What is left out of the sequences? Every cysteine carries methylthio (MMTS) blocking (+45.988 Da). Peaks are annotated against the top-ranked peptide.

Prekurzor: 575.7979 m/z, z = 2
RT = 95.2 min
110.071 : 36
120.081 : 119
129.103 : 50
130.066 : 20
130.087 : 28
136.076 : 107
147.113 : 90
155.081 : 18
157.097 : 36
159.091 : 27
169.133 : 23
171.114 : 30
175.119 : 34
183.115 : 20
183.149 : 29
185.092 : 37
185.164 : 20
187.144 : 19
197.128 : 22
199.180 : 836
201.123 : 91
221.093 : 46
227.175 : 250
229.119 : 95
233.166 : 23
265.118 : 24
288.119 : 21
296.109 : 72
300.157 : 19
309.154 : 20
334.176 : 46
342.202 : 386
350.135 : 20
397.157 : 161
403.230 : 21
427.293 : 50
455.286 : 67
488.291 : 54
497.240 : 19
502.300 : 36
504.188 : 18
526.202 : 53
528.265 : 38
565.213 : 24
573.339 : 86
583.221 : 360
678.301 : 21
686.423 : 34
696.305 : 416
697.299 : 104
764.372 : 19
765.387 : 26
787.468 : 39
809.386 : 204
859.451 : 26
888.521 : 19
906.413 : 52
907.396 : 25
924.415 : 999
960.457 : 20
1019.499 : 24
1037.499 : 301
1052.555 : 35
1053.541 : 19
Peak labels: 147.113: y1, 296.109: y2, 397.157: y3, 526.202: y4, 583.221: y5, 696.305: y6, 809.386: y7, 924.415: y8, 1037.499: y9, 227.175: b2, 342.202: b3, 455.286: b4, 129.103: y1-H2O, 130.087: y1-NH3, 565.213: y5-H2O, 678.301: y6-H2O, 906.413: y8-H2O, 907.396: y8-NH3, 199.180: a2, 427.293: a4, 171.114: internal LG, 201.123: internal LD-CO, 229.119: internal LD, 288.119: internal GET, 300.157: internal LGE
Peptide call: ILDILGETCK
P(correct): 99%
Other contenders: none found
PTMs: only the fixed ones
Error: +3.4 ppm
Share of listed intensity explained: 77%
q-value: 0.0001
Neutral mass: 1149.581 Da
Order not shown by the fragments: none

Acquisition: The specimen is from Rattus norvegicus. Conditions of this sample: strain: BXH6 recombinant inbred; material: liver; genotype: Tuft1 nonsense mutant. Enzyme used for proteolysis: trypsin. Fragmentation was carried out by HCD, with Orbitrap Exploris 480 as the instrument.